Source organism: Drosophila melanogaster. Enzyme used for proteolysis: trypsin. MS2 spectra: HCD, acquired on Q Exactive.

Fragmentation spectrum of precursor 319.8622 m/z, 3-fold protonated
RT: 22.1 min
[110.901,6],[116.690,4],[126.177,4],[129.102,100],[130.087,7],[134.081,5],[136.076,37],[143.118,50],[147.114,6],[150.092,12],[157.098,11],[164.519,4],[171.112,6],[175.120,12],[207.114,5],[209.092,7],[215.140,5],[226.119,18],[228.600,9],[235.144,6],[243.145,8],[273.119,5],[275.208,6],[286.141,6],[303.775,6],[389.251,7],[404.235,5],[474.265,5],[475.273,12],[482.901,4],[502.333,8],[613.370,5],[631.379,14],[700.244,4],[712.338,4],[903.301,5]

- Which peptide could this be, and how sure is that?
  AVGVELNKK
Est. probability: 0.99

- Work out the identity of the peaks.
  147.11	y1
275.21	y2
389.25	y3
502.33	y4
631.38	y5
171.11	b2
129.10	y1-H2O
130.09	y1-NH3
613.37	y5-H2O
143.12	a2
286.14	internal-GVE

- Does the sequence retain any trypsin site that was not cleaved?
  Yes, 1: after K8.

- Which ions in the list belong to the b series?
  b2.

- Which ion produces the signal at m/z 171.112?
  That's b2 at m/z 171.112, in other words the first 2 residues (AV), charge 1+.